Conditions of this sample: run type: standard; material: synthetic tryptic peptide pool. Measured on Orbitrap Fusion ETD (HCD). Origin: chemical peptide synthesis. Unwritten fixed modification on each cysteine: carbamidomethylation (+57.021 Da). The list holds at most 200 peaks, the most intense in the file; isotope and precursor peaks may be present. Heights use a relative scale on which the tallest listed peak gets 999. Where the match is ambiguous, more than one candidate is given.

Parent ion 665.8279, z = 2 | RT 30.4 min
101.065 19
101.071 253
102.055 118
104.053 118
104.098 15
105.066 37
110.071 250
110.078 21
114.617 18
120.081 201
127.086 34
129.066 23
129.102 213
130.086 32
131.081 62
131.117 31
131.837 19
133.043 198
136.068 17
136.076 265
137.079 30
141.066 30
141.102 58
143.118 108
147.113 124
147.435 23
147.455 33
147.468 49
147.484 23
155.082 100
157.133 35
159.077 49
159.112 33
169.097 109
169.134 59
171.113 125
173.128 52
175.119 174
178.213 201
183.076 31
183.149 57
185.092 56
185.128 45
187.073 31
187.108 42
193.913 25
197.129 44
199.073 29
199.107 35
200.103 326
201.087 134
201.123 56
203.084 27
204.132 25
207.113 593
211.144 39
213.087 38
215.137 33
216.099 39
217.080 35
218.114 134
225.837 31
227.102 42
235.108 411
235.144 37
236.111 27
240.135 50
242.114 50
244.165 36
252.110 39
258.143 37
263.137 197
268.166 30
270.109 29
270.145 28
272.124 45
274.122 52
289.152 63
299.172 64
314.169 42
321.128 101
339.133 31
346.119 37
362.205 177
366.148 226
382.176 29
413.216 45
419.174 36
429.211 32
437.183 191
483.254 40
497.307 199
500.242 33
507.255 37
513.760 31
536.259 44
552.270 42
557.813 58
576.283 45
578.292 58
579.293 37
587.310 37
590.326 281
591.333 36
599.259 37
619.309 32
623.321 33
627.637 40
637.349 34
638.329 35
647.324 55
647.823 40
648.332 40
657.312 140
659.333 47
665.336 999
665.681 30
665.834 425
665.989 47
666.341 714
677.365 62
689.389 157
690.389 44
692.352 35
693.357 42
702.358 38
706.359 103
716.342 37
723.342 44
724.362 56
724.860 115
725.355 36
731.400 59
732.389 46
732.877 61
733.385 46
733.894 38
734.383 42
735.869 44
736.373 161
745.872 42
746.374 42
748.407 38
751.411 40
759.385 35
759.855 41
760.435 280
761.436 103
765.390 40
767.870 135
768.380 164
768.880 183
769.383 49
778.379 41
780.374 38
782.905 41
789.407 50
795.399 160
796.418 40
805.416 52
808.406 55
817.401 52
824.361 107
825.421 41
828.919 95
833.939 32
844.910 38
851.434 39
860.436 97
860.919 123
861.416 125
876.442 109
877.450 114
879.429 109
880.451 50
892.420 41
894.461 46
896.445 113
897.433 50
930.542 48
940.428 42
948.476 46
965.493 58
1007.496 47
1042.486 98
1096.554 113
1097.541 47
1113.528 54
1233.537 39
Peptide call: SFMAVKSYQAQA (99%)
Mods: none
Monoisotopic mass: 1329.6387 Da
Mass error: +1.9 ppm
Bonds covered: 6 of 11
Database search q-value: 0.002
Precursor neutral mass: 1329.641 Da
Order taken from the database: S1-F2, K6-Q9, Q11-A12
Assignments: y(2) +QA (218.114); y(3) +A (289.152); y(7) (795.399); y(8) +V (894.461); y(9) +A (965.493); y(9) 2+ (483.254); y(10) +M (1096.554); b(2) +SF (235.108); b(3) +M (366.148); b(4) +A (437.183); b(5) +V (536.259); b(9) (1042.486); b(10) +A (1113.528); y(2)-H2O (200.103); y(2)-NH3 (201.087); y(3)-NH3 (272.124); y(7)-NH3 (778.379); y(8)-H2O (876.442); y(8)-NH3 (877.450); y(9)-NH3 (948.476); b(4)-H2O (419.174); b(6)-NH3 (647.324); b(8)-H2O (896.445); b(8)-NH3 (897.433); a(2) (207.113); p-NH3 2+ (657.312); p 2+ (665.834); int KSYQ (507.255); immonium Q (101.071); immonium M (104.053); immonium F (120.081); immonium Y (136.076); immonium Y M+1 (137.079); b(2) M+1 (236.111); b(6)-NH3 M+1 (648.332); y(10) M+1 (1097.541)